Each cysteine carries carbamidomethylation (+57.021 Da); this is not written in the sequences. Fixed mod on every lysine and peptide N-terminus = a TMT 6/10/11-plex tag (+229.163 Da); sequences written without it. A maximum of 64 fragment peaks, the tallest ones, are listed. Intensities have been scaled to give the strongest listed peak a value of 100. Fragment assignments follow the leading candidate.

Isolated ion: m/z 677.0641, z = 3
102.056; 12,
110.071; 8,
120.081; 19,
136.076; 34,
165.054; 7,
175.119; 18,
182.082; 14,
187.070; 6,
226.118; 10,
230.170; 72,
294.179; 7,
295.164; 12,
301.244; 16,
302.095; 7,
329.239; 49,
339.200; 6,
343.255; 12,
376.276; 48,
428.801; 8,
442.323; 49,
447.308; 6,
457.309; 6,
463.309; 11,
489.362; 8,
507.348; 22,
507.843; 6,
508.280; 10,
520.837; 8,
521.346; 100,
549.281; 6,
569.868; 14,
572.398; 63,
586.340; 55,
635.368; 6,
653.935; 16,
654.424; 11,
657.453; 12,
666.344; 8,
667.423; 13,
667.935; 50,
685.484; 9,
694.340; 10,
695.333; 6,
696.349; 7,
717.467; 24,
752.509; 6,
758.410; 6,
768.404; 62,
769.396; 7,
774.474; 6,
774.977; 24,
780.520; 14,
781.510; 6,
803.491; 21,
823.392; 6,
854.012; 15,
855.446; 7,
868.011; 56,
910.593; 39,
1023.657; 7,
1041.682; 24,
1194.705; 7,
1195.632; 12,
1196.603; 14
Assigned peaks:
* 182.082 = y1
* 295.164 = y2
* 695.333 = y6
* 329.239 = b1
* 428.801 = b4++
* 457.309 = b5++
* 1041.682 = b6
* 521.346 = b6++
* 569.868 = b7++
* 667.935 = b9++
* 717.467 = b10++
* 774.977 = b11++
* 803.491 = b12++
* 868.011 = b13++
* 1023.657 = b6-H2O
* 301.244 = a1
* 294.179 = internal PPV
* 508.280 = internal PPVVD
* 102.056 = imm(E)
* 136.076 = imm(Y)
* 230.170 = whole tag
Peptide: VGLKGQPPVVDGELY
Chance of being right: 98%
Lower-ranked matches: n/a
Modified residues: only the fixed ones
Molecular formula: C88[13C]8H155N19[15N]2O26
Calculated mass: 2028.1661 Da
Error: +2.1 ppm
Share of listed intensity explained: 46%
Bond coverage: 11 of 14
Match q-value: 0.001
Source protein: Nuclear migration protein nudC (Nudc, O35685)
Location: 210-224
Observed mass: 2028.170 Da
Cleavage: one end was not made by the enzyme

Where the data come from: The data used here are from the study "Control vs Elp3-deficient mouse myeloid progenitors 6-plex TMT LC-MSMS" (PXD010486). The sample analysed here came from Mus musculus. The study asks how loss of the tRNA-modifying Elongator subunit Elp3 changes the proteome of mouse bone marrow myeloid progenitors. Three pooled control (Elp3fl/fl) and three Elp3-deficient (Elp3fl/fl vav-iCre) samples were labelled with TMT 6-plex, combined and analysed together. Experimental condition: material: bone marrow myeloid progenitor cells (Lineage- Sca1- Kit+); genotypes mixed: control (Elp3 floxed) and Elp3-deficient (Elp3 floxed vav-iCre), 3 each. Enzymatic digestion was performed using trypsin. Spectra from Q Exactive.